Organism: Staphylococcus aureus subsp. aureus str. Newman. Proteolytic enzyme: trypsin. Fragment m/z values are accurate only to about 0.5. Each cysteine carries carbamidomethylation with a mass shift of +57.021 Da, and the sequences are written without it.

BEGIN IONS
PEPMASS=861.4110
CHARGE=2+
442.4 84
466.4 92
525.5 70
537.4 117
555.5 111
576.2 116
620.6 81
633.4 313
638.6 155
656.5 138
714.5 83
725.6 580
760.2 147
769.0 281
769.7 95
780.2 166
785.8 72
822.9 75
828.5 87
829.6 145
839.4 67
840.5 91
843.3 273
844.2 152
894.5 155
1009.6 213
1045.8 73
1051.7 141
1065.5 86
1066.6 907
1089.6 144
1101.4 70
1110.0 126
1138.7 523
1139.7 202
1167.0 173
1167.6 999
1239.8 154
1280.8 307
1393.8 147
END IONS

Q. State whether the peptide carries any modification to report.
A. Yes. Modification entry: a heavy SILAC label on R17.

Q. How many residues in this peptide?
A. A total of 17 residues.

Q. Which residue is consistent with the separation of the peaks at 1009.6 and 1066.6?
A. Between the peaks lies a gap of 57.0, matching glycine (G), for which the residue mass is 57.0.

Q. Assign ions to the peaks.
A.
633.4: y6
894.5: y8 +NF
1009.6: y9 +D
1066.6: y10 +G
1167.6: y11 +T
1280.8: y12 +I
1393.8: y13 +L
442.4: b5
555.5: b6 +I
656.5: b7 +T
828.5: b9 +GD
1089.6: b11 +NF
537.4: b6-18
638.6: b7-18

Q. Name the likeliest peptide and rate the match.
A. GASILITGDNFGCGSSR[Label:13C(6)15N(4)]
Confidence in the match: confident
Next best: none in contention

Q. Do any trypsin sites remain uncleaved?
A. No missed cleavages.

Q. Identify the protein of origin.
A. 3-isopropylmalate dehydratase small subunit (leuD, A6QIQ6), residues 70 to 86.

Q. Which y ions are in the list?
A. y6, y8, y9, y10, y11, y12 and y13.